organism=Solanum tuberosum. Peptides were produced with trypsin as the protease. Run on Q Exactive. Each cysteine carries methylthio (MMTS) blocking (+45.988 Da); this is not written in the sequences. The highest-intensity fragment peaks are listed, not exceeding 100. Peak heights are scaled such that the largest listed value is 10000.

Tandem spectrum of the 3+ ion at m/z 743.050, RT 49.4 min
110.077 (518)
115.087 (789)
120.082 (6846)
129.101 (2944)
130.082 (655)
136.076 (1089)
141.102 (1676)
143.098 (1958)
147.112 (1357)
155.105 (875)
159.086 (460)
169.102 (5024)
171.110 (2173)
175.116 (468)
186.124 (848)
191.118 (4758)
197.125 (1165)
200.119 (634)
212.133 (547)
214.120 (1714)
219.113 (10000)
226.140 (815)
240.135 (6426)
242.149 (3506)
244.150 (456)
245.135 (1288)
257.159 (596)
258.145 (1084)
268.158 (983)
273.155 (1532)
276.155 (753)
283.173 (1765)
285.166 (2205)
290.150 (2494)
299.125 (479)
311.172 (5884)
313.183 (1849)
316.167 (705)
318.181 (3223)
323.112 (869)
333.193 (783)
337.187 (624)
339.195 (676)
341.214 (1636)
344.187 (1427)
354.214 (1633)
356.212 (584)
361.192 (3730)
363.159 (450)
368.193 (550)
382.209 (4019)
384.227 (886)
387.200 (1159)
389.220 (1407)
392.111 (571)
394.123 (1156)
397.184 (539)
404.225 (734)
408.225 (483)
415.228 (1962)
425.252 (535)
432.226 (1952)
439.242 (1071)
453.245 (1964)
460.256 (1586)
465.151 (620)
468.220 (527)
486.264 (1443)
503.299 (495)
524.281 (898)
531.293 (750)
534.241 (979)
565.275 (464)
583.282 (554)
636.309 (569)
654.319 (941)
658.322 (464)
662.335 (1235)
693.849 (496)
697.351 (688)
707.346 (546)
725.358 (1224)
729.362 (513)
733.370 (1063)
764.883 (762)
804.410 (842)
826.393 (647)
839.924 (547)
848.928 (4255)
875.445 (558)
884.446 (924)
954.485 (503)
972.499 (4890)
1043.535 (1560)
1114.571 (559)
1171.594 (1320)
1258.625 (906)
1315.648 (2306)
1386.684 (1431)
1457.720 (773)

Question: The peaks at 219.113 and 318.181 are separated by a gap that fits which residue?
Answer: The two peaks differ by 99.068; this matches valine (V), residue mass 99.068.

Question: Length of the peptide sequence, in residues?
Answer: 25 residues in total.

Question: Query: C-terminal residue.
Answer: Lysine [K].

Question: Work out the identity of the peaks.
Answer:
* 120.082 = imm(F)
* 129.101 = y_1-H2O
* 147.112 = y_1
* 191.118 = a_2
* 214.120 = internal AAA
* 219.113 = b_2
* 240.135 = internal AAP
* 242.149 = internal AVA
* 258.145 = y_2-H2O
* 276.155 = y_2
* 311.172 = internal AAAP
* 318.181 = b_3
* 382.209 = internal PAAAA
* 389.220 = b_4
* 460.256 = b_5
* 503.299 = a_6
* 531.293 = b_6
* 534.241 = y_4
* 658.322 = y_14²⁺
* 662.335 = y_5
* 693.849 = y_15²⁺
* 729.362 = y_16²⁺
* 733.370 = y_6
* 764.883 = y_17²⁺
* 804.410 = y_7
* 839.924 = y_19-H2O²⁺
* 848.928 = y_19²⁺
* 875.445 = y_8
* 884.446 = y_20²⁺
* 954.485 = y_9-H2O
* 972.499 = y_9
* 1043.535 = y_10
* 1114.571 = y_11
* 1171.594 = y_12
* 1258.625 = y_13
* 1315.648 = y_14
* 1386.684 = y_15
* 1457.720 = y_16

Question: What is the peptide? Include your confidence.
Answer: FAVAAAPAAAAGSGAAPAAAKEEEK
Reliability: 99%
Other possibilities: -

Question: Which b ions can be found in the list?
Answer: b2, b3, b4, b5 and b6.

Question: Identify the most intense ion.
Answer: mz=219.113; ion=b_2; description=the first 2 residues (FA), charge 1+

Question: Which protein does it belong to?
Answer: 60S acidic ribosomal protein P0 (Q307Z8), residues 278 to 302; it is shared, with other genes numbering 1.